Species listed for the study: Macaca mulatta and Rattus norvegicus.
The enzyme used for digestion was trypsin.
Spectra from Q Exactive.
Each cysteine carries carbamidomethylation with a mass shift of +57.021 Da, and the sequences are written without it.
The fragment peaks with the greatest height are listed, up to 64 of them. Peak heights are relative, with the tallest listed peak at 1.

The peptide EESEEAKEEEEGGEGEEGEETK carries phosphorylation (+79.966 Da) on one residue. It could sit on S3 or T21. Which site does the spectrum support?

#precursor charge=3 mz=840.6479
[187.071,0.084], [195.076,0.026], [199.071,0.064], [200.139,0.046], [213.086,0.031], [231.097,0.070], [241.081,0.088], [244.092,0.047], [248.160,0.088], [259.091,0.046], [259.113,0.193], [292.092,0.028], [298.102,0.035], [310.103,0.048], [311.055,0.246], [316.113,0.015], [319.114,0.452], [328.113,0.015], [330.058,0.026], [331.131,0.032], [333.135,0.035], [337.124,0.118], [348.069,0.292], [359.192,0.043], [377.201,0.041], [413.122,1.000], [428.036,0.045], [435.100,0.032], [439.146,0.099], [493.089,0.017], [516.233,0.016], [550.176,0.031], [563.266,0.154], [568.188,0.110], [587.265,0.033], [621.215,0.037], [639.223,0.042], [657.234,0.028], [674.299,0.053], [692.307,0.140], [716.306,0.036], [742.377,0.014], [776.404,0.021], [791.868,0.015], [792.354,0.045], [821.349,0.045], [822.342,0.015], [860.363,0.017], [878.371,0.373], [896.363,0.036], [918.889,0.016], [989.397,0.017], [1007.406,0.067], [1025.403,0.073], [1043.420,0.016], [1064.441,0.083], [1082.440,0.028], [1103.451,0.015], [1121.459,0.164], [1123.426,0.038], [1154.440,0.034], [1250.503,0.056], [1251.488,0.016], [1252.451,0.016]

The modification must be on S3, not on T21, to fit y(5) at 563.266, y(8) at 878.371 and y(11) at 1121.459. The peptide is EES[Phospho]EEAKEEEEGGEGEEGEETK; the site is S3.

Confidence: 99%
Annotated peaks: 248.16 y(2) | 377.20 y(3) | 563.27 y(5) | 692.31 y(6) | 821.35 y(7) | 878.37 y(8) | 1007.41 y(9) | 1064.44 y(10) | 1121.46 y(11) | 1250.50 y(12) | 918.89 y(17)²⁺ | 259.09 b(2) | 359.19 y(3)-H2O | 674.30 y(6)-H2O | 860.36 y(8)-H2O | 989.40 y(9)-H2O | 1103.45 y(11)-H2O | 1082.44 y(20)-H3PO4²⁺ | 241.08 b(2)-H2O | 328.11 b(3)-H3PO4 | 657.23 b(6)-H3PO4 | 1043.42 b(9)-H3PO4 | 231.10 a(2) | 244.09 int(EGG) | 298.10 int(EEG-H2O) | 316.11 int(EEG) | 516.23 int(KEEE)